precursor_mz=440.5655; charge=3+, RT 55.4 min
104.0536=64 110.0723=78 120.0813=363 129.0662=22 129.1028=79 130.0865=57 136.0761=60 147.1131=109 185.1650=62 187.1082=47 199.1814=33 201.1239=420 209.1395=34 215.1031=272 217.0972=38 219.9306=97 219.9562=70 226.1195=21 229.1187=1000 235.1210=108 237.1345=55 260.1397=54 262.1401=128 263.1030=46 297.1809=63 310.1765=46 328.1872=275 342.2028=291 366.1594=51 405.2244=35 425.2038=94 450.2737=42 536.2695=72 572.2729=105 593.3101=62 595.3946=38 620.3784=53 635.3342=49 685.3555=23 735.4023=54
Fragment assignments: 147.11: y1, 262.14: y2, 425.20: y3, 572.27: y4, 685.36: y5, 366.16: b3, 536.27: b5, 635.33: b6, 129.10: y1-H2O, 130.09: y1-NH3, 405.22: int. PHVA, 104.05: M immonium, 110.07: H immonium, 120.08: F immonium, 136.08: Y immonium
Best match: MPHVAVLFYDK (firm)
Molecular formula: C63H94N14O15S
Theoretical neutral mass: 1318.6744 Da
Matched intensity: 29%
Cleavages seen: 7 of 10
Protein's organism: Drosophila melanogaster

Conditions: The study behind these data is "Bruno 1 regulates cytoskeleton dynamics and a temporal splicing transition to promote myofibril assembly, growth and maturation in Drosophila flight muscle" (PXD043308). Species sampled: Drosophila melanogaster. Conditions of this sample: material: flight muscle. Digestion protease: trypsin. Recorded with HCD fragmentation (instrument: Q Exactive HF).